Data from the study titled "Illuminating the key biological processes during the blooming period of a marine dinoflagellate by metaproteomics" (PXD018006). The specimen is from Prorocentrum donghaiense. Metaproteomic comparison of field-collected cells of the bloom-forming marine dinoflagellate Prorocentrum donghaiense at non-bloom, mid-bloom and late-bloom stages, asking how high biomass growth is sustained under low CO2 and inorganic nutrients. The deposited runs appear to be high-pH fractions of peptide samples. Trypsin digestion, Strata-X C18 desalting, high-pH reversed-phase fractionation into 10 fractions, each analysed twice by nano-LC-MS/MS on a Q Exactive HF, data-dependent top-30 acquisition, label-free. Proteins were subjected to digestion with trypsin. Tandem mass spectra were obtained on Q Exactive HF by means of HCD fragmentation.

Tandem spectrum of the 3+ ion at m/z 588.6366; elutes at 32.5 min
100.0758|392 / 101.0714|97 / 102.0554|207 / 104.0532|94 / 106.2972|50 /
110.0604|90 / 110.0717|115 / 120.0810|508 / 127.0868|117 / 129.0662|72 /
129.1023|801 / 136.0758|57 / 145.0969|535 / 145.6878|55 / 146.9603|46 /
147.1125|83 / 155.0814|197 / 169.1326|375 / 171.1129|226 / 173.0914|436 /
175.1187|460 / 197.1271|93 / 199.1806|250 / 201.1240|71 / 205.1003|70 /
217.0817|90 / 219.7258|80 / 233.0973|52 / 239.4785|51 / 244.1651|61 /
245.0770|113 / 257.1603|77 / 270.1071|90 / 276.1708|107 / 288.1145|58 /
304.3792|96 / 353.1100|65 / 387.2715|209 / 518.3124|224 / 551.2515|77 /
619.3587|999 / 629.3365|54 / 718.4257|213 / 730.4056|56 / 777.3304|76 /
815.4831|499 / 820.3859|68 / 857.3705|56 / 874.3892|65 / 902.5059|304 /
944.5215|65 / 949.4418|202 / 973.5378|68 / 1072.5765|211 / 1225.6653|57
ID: ATDEFKQEPVTMIVR
Reliability: confident
Modified residues: none
Formula: C77H126N20O25S
Bond coverage: 10 of 14
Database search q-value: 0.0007
Protein: EIF3d (PCOR1329_LOCUS85606, A0ABN9YIQ7)
Residues: 379-393
Fragment ions:
101.0714 imm. Q
102.0554 imm. E
104.0532 imm. M
120.0810 imm. F
145.0969 a2
155.0814 b2-H2O
169.1326 internal-PV-CO
173.0914 b2
175.1187 y1
197.1271 internal-PV
201.1240 internal-VT
205.1003 internal-TM-CO
217.0817 internal-TD
233.0973 internal-TM
245.0770 internal-DE
257.1603 y2-NH3
270.1071 b3-H2O
276.1708 internal-FK
288.1145 b3
387.2715 y3
518.3124 y4
619.3587 y5
718.4257 y6
815.4831 y7
820.3859 b7
944.5215 y8
1072.5765 y9